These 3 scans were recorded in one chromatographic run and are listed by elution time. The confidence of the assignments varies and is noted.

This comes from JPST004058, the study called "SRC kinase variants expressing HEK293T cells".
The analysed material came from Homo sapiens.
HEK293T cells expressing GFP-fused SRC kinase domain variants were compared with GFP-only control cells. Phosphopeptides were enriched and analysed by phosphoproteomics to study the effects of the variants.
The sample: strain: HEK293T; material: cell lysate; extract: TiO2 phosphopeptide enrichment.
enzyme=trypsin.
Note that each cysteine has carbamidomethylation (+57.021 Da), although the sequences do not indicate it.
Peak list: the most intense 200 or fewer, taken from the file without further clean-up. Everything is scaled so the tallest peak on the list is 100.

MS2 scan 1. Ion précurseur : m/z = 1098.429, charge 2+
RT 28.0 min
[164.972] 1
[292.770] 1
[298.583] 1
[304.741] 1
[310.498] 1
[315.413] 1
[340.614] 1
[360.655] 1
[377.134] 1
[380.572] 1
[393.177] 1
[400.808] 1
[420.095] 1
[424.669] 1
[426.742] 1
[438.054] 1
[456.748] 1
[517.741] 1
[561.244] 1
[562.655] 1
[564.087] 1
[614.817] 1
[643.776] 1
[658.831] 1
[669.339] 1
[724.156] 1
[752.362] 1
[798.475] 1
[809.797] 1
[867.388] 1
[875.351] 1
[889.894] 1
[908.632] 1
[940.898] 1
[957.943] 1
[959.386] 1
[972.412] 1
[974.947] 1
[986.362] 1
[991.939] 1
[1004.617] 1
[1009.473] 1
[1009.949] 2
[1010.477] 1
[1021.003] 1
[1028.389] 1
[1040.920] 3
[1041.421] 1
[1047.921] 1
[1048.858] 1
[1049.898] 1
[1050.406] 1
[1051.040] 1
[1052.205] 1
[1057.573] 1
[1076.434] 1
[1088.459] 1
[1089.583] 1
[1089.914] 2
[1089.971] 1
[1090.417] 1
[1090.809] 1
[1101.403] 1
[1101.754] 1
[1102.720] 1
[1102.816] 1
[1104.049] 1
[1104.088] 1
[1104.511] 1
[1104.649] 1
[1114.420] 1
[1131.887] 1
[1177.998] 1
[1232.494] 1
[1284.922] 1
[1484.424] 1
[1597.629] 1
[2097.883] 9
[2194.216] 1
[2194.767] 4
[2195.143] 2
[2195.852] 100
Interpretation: DHS[+79.9663]PT[+79.9663]PSVFNSDEERYR
Chance of being right: 0.15
Also possible: DHS[+79.9663]PTPSVFNS[+79.9663]DEERYR, 0.15; DHS[+79.9663]PTPSVFNSDEERY[+79.9663]R, 0.15; DHS[+79.9663]PTPS[+79.9663]VFNSDEERYR, 0.10
Same sequence; the site is what is uncertain.
Ion assignments, assuming the first: 420.10 = b3; 752.36 = y5; 867.39 = y6; 991.94 = y16-H3PO4++; 1040.92 = y16++; 1041.42 = y16++ M+1; 1089.91 = prec-NH3++; 1090.42 = prec-NH3++ M+1; 2195.85 = prec

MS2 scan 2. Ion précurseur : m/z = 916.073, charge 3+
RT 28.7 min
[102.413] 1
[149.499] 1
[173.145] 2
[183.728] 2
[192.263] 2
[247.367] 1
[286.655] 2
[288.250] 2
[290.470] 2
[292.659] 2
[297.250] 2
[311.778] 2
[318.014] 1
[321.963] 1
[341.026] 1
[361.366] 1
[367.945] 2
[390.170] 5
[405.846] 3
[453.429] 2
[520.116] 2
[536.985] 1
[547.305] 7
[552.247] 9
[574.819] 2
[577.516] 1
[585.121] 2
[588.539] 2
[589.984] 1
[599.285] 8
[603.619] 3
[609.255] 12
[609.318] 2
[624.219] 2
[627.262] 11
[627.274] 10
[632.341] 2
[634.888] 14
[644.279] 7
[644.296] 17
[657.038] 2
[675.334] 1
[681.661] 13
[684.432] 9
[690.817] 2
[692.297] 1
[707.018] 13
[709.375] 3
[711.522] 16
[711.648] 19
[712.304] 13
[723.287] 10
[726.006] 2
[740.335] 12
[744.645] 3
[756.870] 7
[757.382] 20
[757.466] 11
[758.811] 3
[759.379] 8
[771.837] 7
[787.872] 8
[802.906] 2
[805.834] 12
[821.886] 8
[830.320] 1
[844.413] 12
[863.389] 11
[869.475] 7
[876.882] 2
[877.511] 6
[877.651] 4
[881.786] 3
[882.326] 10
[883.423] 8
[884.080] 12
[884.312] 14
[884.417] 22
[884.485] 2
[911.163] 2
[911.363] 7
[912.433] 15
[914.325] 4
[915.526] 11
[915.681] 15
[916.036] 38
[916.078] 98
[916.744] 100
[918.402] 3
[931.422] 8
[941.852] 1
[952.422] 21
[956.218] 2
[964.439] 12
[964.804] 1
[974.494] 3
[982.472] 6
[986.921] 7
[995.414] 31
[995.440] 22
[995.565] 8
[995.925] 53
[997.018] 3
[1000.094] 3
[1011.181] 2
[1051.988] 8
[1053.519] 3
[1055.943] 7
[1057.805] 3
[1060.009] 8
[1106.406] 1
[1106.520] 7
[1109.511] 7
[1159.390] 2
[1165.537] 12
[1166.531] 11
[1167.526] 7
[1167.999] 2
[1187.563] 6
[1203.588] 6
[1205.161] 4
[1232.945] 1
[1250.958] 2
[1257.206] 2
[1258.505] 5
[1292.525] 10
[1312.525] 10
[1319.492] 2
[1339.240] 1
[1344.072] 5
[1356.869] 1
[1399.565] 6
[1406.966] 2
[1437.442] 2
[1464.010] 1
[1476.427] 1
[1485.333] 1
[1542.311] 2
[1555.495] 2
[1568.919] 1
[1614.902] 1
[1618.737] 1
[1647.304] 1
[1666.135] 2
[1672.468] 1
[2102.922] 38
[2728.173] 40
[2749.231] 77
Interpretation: ASEENLLSSSSVPSADRDSSPTTNS[+79.9663]K
Chance of being right: 0.40
Also possible: ASEENLLSSSSVPSADRDSS[+79.9663]PTTNSK, 0.20; ASEENLLSSSSVPSADRDSSPTT[+79.9663]NSK, 0.15; ASEENLLSSSSVPSADRDSSPT[+79.9663]TNSK, 0.10
Same sequence; the site is what is uncertain.
Ion assignments, assuming the first: 627.26 = b6-NH3; 644.28 = y11++; 644.30 = b6; 723.29 = y13++; 740.34 = b7-NH3; 757.38 = b7; 771.84 = y14++; 844.41 = b8; 863.39 = y24+++; 883.42 = prec-H3PO4+++; 916.08 = prec+++; 918.40 = y9-H3PO4; 931.42 = b9; 986.92 = y19-NH3++; 995.41 = y19++; 995.93 = y19++ M+1; 1051.99 = y20++; 1109.51 = b22++; 1165.54 = y22++; 1187.56 = b12-NH3; 2102.92 = y20

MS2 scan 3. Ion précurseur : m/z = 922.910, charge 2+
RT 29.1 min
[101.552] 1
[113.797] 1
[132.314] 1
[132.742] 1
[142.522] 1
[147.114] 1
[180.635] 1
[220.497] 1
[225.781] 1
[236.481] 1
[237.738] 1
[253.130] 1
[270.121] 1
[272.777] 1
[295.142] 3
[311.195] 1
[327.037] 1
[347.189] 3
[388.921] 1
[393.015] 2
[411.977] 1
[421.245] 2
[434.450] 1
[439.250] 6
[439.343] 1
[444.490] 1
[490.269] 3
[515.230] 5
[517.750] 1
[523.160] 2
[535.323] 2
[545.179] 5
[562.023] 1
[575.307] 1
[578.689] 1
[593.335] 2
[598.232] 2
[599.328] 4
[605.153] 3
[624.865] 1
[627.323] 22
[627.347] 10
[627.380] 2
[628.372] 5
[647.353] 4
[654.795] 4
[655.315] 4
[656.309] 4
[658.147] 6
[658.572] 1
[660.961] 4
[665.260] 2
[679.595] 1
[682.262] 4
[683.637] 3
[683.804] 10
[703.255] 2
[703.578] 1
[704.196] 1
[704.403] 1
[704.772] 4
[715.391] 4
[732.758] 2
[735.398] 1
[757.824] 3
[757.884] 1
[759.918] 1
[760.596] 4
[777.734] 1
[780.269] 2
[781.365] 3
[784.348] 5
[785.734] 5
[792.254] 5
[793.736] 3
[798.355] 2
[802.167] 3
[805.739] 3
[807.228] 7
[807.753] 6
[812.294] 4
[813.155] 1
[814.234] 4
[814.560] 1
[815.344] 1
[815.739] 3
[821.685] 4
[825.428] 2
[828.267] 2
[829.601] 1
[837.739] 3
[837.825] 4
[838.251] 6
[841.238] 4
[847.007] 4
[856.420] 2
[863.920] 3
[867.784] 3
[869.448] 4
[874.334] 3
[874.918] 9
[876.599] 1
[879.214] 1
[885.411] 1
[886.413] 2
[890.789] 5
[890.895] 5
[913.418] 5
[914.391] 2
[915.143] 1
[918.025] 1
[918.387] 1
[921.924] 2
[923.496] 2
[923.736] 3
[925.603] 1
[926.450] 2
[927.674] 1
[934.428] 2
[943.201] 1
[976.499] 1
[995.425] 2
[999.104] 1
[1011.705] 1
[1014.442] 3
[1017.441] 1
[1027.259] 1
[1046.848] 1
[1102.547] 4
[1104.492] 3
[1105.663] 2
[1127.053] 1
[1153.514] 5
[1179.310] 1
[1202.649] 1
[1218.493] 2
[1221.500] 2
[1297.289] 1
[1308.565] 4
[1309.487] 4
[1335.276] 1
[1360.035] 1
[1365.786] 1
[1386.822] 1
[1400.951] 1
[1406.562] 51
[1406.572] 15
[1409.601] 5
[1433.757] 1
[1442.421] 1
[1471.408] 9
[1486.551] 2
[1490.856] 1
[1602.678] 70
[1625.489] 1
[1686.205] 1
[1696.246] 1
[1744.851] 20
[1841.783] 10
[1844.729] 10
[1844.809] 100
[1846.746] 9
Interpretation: ELPVPGS[+79.9663]AEEEPPSGGGR
Chance of being right: 0.90
Ion assignments: 421.25 = b4-H2O; 439.25 = b4; 593.34 = b6; 627.32 = y7; 654.80 = y14-H3PO4++; 885.41 = y9; 914.39 = prec-NH3++; 1014.44 = y10; 1218.49 = b11; 1308.57 = y14-H3PO4; 1309.49 = y13; 1406.56 = y14; 1602.68 = y16; 1844.81 = prec